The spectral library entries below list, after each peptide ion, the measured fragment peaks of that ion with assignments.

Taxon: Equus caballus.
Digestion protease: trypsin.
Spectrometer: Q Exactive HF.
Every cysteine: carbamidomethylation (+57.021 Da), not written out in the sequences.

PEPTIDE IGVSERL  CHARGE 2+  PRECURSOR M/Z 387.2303
[148.241]=5
[158.093]=7
[175.119]=31
[183.113]=5
[183.760]=4
[196.200]=35
[196.211]=14
[288.203]=100 = y2+
[295.433]=5
[303.556]=31
[580.934]=5
[587.394]=6
[603.341]=7 = y5+
[642.355]=18 = b6+
[660.368]=37 = y6+
Conf.: secure, 98%

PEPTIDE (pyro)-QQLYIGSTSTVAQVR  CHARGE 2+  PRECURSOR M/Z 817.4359
[136.076]=54 = immonium Y
[150.737]=7
[153.535]=6
[155.461]=6
[175.119]=41 = y1+
[185.165]=8
[200.182]=10
[240.099]=46 = b2+
[277.154]=7 = int. LY
[288.203]=9
[303.559]=61
[325.187]=53 = a3+
[353.182]=100 = b3+
[411.657]=7
[416.970]=6
[473.283]=24 = y4+
[516.245]=14 = b4+
[595.524]=6
[756.198]=7
[823.485]=7
[861.479]=9 = y8+
[887.859]=6
[974.482]=7
[1005.532]=83 = y10+
[1085.412]=6
[1118.613]=39 = y11+
Conf.: secure, 99%